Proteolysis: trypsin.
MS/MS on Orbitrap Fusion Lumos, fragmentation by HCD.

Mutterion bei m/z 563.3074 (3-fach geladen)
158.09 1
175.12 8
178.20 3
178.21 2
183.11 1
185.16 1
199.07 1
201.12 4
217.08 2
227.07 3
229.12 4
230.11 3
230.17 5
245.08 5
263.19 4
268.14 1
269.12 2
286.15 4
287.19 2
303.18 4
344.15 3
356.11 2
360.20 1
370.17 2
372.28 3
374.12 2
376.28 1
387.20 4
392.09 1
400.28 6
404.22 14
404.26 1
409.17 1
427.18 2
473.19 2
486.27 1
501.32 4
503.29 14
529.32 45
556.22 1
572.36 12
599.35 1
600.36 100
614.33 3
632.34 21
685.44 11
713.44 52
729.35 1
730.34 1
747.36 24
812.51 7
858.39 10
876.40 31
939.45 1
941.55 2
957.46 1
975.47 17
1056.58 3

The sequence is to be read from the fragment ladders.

The precursor sits at m/z 563.3074 with charge 3+, so the neutral mass is 1686.900 Da.

Start at 19.018 (water plus a proton) and follow the y series from the C-terminus:
y1 175.12: +156.10 = R
y2 303.18: +128.06 = Q
y3 404.22: +101.04 = T
y4 503.29: +99.07 = V
y5 632.34: +129.05 = E
y6 747.36: +115.02 = D
y7 876.40: +129.04 = E
y8 975.47: +99.07 = V
Last y ion to whole peptide (MH+): 712.44 = residues left unassigned

b ladder, starting at 1.007 for a proton, read from the N-terminus:
b1 287.19: +286.18 = G with the terminal +229.16
b2 400.28: +113.09 = L/I
b3 529.32: +129.04 = E
b4 600.36: +71.04 = A
b5 713.44: +113.08 = L/I
b6 812.51: +99.07 = V
b7 941.55: +129.04 = E
b8 1056.58: +115.03 = D

Matched peptide: [TMT6plex]-GLEAIVEDEVTQR. Calculated mass: 1686.899 Da. The steps do not tell L from I, so the letters chosen there are not shown by the ladders.

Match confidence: near certain, 99%
Matched peaks:
* 175.12 = y1+ +R
* 303.18 = y2+ +Q
* 404.22 = y3+ +T
* 503.29 = y4+ +V
* 632.34 = y5+ +E
* 747.36 = y6+ +D
* 876.40 = y7+ +E
* 975.47 = y8+ +V
* 287.19 = b1+ +[TMT6plex]-G
* 400.28 = b2+ +L
* 529.32 = b3+ +E
* 600.36 = b4+ +A
* 713.44 = b5+ +I
* 812.51 = b6+ +V
* 941.55 = b7+ +E
* 1056.58 = b8+ +D
* 158.09 = y1-NH3+
* 286.15 = y2-NH3+
* 387.20 = y3-NH3+
* 486.27 = y4-NH3+
* 614.33 = y5-H2O+
* 729.35 = y6-H2O+
* 730.34 = y6-NH3+
* 858.39 = y7-H2O+
* 957.46 = y8-H2O+
* 372.28 = a2+
* 501.32 = a3+
* 572.36 = a4+
* 685.44 = a5+
* 183.11 = int VT-H2O
* 201.12 = int VT
* 217.08 = int ED-CO
* 227.07 = int ED-H2O
* 229.12 = int VE
* 230.11 = int TQ
* 245.08 = int ED
* 344.15 = int VED
* 356.11 = int EDE-H2O
* 374.12 = int EDE
* 473.19 = int VEDE
* 230.17 = tag ion